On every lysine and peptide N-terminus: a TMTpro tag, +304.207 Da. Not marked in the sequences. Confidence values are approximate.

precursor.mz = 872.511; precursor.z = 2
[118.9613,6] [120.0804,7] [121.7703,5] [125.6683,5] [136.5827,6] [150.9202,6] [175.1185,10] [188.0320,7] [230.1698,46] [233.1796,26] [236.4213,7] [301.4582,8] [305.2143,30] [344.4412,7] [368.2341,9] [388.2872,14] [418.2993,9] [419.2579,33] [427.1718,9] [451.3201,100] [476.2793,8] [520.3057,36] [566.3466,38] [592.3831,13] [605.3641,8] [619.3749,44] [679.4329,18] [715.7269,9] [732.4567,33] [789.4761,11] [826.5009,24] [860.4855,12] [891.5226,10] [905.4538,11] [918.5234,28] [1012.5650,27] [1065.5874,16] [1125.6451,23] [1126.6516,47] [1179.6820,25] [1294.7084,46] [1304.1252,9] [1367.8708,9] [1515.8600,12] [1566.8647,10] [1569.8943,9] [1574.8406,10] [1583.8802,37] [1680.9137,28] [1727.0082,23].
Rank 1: NTVLGEFIDK (99%)
Mods: only the fixed ones
Chemical formula: C67[13C]14H132N14[15N]4O23
Matched intensity: 48%
Bond coverage: 9 of 9
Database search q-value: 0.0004
Protein match: Pyridoxal phosphate phosphatase PHOSPHO2 (Phospho2, Q9D9M5)
Residues: 154-163
Taxon: Mus musculus
Neutral mass: 1743.007 Da
Ion assignments: 120.0804 -> Imm-F, 305.2143 -> whole tag, 419.2579 -> b1, 451.3201 -> y1, 520.3057 -> b2, 566.3466 -> y2, 619.3749 -> b3, 679.4329 -> y3, 732.4567 -> b4, 789.4761 -> b5, 826.5009 -> y4, 918.5234 -> b6, 1012.5650 -> y6, 1065.5874 -> b7, 1125.6451 -> y7

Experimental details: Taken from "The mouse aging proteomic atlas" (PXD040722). organism=Mus musculus. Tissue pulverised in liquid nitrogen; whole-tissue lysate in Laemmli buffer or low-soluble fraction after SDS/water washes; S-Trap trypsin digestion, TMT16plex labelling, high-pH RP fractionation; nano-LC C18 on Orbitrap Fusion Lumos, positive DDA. Recorded for this sample: strain: C57BL/6J; genotype: wild type; mixed in run: ages 6, 15, 24 and 30 months. Protease: trypsin. The peptides were measured on Orbitrap Fusion Lumos.